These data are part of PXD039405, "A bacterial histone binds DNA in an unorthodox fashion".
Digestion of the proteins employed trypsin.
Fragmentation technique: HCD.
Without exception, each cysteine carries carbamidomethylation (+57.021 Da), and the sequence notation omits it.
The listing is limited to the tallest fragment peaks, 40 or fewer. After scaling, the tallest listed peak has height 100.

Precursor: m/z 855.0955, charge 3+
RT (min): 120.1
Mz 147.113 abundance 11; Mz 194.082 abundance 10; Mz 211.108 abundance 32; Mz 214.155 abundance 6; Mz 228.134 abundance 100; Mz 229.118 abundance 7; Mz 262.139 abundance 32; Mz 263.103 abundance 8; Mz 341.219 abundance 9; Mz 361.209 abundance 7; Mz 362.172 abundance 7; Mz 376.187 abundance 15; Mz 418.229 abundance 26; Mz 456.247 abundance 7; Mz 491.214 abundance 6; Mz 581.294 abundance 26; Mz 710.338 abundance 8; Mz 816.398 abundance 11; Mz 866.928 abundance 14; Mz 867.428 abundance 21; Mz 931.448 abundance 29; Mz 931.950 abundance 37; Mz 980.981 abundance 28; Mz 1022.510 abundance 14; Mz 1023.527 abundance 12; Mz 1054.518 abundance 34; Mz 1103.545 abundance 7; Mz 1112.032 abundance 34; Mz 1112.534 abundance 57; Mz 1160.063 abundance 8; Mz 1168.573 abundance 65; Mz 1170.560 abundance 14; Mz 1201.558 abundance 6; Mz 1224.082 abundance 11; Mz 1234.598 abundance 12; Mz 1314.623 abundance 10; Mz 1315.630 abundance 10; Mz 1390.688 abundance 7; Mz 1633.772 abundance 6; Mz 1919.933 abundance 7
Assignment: VQLDFVEVNERPDLAQEYGVDK [confident]
Molecular formula: C113H175N29O39; Intensity explained: 88%; Bonds covered: 16 of 21; Precursor neutral mass: 2562.265 Da; Stretches of unproven order: V1-Q2, N9-E10, P12-D13, L14-Q16
Explained peaks:
Mz 147.113 abundance 11 ann y_1; Mz 194.082 abundance 10 ann ?; Mz 211.108 abundance 32 ann b_2-NH3; Mz 214.155 abundance 6 ann ?; Mz 228.134 abundance 100 ann b_2; Mz 229.118 abundance 7 ann internal LD; Mz 262.139 abundance 32 ann y_2; Mz 263.103 abundance 8 ann internal DF; Mz 341.219 abundance 9 ann b_3; Mz 361.209 abundance 7 ann y_3; Mz 362.172 abundance 7 ann internal DFV; Mz 376.187 abundance 15 ann internal LDF; Mz 418.229 abundance 26 ann y_4; Mz 456.247 abundance 7 ann b_4; Mz 491.214 abundance 6 ann internal DFVE; Mz 581.294 abundance 26 ann y_5; Mz 710.338 abundance 8 ann y_6; Mz 816.398 abundance 11 ann ?; Mz 866.928 abundance 14 ann y_15++; Mz 867.428 abundance 21 ann y_15++ 13C; Mz 931.448 abundance 29 ann y_16++; Mz 931.950 abundance 37 ann y_16++ 13C; Mz 980.981 abundance 28 ann y_17++; Mz 1022.510 abundance 14 ann y_9; Mz 1023.527 abundance 12 ann ?; Mz 1054.518 abundance 34 ann y_18++; Mz 1103.545 abundance 7 ann ?; Mz 1112.032 abundance 34 ann y_19++; Mz 1112.534 abundance 57 ann y_19++ 13C; Mz 1160.063 abundance 8 ann y_20-NH3++; Mz 1168.573 abundance 65 ann y_20++; Mz 1170.560 abundance 14 ann ?; Mz 1201.558 abundance 6 ann ?; Mz 1224.082 abundance 11 ann y_21-NH3++; Mz 1234.598 abundance 12 ann y_11; Mz 1314.623 abundance 10 ann ?; Mz 1315.630 abundance 10 ann ?; Mz 1390.688 abundance 7 ann y_12; Mz 1633.772 abundance 6 ann y_14; Mz 1919.933 abundance 7 ann ?